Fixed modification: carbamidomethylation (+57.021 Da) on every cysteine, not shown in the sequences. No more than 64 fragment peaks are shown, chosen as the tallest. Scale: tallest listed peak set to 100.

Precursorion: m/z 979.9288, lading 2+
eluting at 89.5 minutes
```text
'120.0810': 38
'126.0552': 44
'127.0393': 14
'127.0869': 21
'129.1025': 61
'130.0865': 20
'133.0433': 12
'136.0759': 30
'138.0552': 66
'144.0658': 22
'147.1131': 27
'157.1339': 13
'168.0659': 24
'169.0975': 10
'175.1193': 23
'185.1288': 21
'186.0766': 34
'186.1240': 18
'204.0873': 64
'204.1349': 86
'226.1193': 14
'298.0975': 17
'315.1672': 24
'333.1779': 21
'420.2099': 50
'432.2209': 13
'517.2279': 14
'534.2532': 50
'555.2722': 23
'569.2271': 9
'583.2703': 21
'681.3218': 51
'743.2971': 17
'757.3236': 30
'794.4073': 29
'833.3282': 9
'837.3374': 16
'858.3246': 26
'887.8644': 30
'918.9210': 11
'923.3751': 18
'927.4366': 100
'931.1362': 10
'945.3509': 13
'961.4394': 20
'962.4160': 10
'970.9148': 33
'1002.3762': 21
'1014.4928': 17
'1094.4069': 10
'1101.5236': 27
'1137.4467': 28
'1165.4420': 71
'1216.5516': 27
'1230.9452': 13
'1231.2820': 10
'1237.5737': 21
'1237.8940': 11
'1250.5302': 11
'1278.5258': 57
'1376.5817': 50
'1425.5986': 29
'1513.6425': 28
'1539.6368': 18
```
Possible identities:
1. IATCHCDSGYLFNSEGK, secure, 99%
Modified residues: only the fixed ones | Formula: C82H123N23O29S2 | Theoretical neutral mass: 1957.8298 Da | Intensity explained: 67% | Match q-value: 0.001 | Protein: TIL domain-containing protein (A0A8R1WIC0) | Location: 126-142 | Neutral mass: 1957.843 Da | Residues whose order the peaks leave open: none
What each peak is: {"y2": 204.1349, "b10": 1165.4420, "y1-H2O": 129.1025, "b11": 1278.5258, "y6": 681.3218, "y5": 534.2532, "y12": 1376.5817, "y4": 420.2099, "imm F": 120.0810, "precursor-H2O²⁺": 970.9148, "imm Y": 136.0759, "y15²⁺": 887.8644, "y13²⁺": 757.3236, "b12": 1425.5986, "y7": 794.4073, "y13": 1513.6425, "a10": 1137.4467, "y11": 1216.5516, "y1": 147.1131, "y10": 1101.5236, "b7": 858.3246, "y3-H2O": 315.1672, "a5": 555.2722, "y3": 333.1779, "b9": 1002.3762, "b5": 583.2703, "b2": 185.1288, "y1-NH3": 130.0865, "y16²⁺": 923.3751, "y2-H2O": 186.1240, "b13": 1539.6368, "b6": 743.2971, "CH internal": 298.0975, "y9": 1014.4928, "y14²⁺": 837.3374, "y5-NH3": 517.2279, "b8": 945.3509, "a2": 157.1339, "imm C(cam)": 133.0433, "a11": 1250.5302}

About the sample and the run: organism=Bombyx mori. Recorded for this sample: extract: HILIC glycopeptide enrichment, trypsin in-solution digest. The protease used was trypsin. Instrument: Q Exactive HF, HCD.